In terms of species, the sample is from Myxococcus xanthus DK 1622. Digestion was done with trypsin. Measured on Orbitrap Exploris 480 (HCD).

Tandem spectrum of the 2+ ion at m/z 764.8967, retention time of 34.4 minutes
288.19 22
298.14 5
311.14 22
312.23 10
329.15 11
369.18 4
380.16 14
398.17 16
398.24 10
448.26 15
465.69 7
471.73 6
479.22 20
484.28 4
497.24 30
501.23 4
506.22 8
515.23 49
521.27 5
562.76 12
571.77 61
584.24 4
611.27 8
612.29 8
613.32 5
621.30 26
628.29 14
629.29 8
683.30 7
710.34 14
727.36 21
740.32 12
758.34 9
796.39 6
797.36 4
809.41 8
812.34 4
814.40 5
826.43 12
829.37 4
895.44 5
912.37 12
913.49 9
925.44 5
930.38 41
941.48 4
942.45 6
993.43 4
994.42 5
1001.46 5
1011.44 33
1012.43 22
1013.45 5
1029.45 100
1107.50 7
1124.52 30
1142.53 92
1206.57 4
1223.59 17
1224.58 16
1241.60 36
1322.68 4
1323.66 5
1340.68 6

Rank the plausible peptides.
EAQSVNEGDVLVVLG (99%)

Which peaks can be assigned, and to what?
  288.19 y3
  311.14 b3-H2O
  312.23 internal VLV
  329.15 b3
  398.17 b4-H2O
  497.24 b5-H2O
  611.27 b6-H2O
  629.29 b6
  740.32 b7-H2O
  758.34 b7
  912.37 b9-H2O
  930.38 b9
  1011.44 b10-H2O
  1012.43 b10-NH3
  1029.45 b10
  1124.52 b11-H2O
  1142.53 b11
  1223.59 b12-H2O
  1224.58 b12-NH3
  1241.60 b12
  1340.68 b13